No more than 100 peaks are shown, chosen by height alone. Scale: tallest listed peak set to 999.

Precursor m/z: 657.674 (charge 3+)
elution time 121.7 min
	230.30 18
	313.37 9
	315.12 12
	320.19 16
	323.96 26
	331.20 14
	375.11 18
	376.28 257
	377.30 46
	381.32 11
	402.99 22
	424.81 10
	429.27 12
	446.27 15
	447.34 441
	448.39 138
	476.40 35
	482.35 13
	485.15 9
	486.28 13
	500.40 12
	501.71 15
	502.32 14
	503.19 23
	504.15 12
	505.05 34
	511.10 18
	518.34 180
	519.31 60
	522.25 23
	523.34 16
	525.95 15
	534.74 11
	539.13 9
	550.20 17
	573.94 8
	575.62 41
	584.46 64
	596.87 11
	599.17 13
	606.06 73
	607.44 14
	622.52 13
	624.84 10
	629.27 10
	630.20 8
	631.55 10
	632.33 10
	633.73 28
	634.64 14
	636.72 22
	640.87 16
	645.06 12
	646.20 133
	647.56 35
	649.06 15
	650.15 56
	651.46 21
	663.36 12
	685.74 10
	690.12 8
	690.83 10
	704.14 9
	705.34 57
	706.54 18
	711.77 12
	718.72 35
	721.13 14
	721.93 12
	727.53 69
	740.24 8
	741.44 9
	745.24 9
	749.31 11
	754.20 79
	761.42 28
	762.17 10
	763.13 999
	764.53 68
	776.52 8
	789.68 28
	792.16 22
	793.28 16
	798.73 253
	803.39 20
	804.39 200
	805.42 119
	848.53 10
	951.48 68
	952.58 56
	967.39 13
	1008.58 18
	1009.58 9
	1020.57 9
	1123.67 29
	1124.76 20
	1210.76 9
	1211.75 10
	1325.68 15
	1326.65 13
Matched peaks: 376.28: y1 +K[TMT6plex], 447.34: y2 +A, 518.34: y3 +A, 646.20: y4 +Q, 761.42: y5 +D, 584.46: y9^2, 633.73: y10^2 +V, 705.34: b4, 804.39: b5 +V, 951.48: b6 +F, 505.05: b7^2 +G, 1123.67: b8 +D, 606.06: b9^2 +S, 727.53: b11^2 +DQ, 763.13: b12^2 +A, 798.73: b13^2 +A, 377.30: y1 13C, 448.39: y2 13C, 519.31: y3 13C, 706.54: b4 13C, 805.42: b5 13C, 1124.76: b8 13C
Matches:
* [TMT6plex]-SMWAVFGDSDQAAK[TMT6plex] (almost certain)
Modified residues: a TMT 6/10/11-plex tag on the N-terminus and a TMT 6/10/11-plex tag on K14
Molecular formula: C82[13C]8H137N19[15N]2O26S
Cleavages seen: 10 of 13
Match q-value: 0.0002
From protein: C2H2-type zinc finger transcription factor (PAPYR_2400, A0ABQ8US40)
Taxon: Paratrimastix pyriformis

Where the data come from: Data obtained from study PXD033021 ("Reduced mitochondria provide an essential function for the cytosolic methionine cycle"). The origin of the sample is Paratrimastix pyriformis. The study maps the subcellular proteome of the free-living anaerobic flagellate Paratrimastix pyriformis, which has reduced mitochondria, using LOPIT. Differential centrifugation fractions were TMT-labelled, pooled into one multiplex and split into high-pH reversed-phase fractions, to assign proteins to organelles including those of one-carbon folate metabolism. Recorded for this sample: material: cells; tmt channels: differential centrifugation subcellular fractions (LOPIT). Digest: trypsin. How were the spectra acquired? On Orbitrap Fusion, using CID. Fragment masses are of low resolution, good to about 0.5 m/z.